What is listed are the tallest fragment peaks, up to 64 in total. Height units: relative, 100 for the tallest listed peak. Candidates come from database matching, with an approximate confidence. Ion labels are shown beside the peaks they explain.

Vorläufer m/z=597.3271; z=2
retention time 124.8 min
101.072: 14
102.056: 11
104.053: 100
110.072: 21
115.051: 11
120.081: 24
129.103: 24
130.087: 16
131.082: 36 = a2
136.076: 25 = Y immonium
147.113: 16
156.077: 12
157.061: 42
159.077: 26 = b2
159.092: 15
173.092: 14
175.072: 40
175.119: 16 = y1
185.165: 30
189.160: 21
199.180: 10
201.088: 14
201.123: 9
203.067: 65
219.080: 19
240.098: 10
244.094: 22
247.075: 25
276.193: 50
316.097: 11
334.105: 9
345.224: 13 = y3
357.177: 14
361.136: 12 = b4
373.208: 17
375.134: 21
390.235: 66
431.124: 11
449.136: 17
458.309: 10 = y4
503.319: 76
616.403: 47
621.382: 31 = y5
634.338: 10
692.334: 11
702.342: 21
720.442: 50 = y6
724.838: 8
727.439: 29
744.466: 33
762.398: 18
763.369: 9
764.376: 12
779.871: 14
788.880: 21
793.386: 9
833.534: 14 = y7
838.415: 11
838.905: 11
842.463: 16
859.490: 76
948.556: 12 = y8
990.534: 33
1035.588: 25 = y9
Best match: SASDIVYIGLR
Estimated probability: 99%
Next best: none in contention
Chemical formula: C53H88N14O17 | Bonds covered: 8 of 10 | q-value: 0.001 | Neutral mass: 1192.640 Da | Residues the ladder does not order: S1-A2, G9-L10

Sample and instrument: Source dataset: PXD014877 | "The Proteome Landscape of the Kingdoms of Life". Sample conditions: organism: Gallus gallus; fraction: high-pH fraction 7. Proteolytic enzyme: trypsin. Instrument: Q Exactive (fragmentation by HCD).